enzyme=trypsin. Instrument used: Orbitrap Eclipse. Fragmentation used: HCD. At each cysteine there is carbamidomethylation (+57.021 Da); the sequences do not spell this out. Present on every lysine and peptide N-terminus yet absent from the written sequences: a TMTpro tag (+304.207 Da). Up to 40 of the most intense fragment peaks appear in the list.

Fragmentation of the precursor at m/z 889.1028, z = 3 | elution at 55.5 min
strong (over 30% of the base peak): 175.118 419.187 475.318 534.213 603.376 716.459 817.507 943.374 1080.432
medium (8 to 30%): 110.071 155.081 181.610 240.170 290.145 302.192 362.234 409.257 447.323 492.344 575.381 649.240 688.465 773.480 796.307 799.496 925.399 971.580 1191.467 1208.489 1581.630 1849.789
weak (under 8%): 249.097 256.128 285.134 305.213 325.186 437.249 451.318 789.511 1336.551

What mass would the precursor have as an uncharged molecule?
Neutral mass: 2664.287 Da; formula: (m/z − 1.00728) × 3.

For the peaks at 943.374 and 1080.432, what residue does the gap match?
The spacing comes out at 137.058. That corresponds to histidine (H), residue mass 137.059.

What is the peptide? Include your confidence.
GLQLTPGIGGMQQHFFDDEDR
Confidence in the match: 0.99

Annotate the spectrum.
y1 at 175.118; y2 at 290.145; y3 at 419.187; y4 at 534.213; y5 at 649.240; y6 at 796.307; y7 at 943.374; y8 at 1080.432; y9 at 1208.489; y10 at 1336.551; y13 at 1581.630; b1 at 362.234; b2 at 475.318; b3 at 603.376; b4 at 716.459; b5 at 817.507; b7 at 971.580; y9-NH3 at 1191.467; b5-H2O at 799.496; a2 at 447.323; a3 at 575.381; a4 at 688.465; a5 at 789.511; int PG at 155.081; int TPG at 256.128; int HF at 285.134; int PGIG at 325.186; imm(H) at 110.071; intact tag at 305.213

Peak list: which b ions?
b1, b2, b3, b4, b5 and b7.

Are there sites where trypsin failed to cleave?
No missed cleavages.

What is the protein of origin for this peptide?
Nucleoprotein TPR (TPR, P12270), residues 2112 to 2132.

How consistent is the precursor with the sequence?
Referenced to the computed m/z of 889.1048, the error is -2.3 ppm.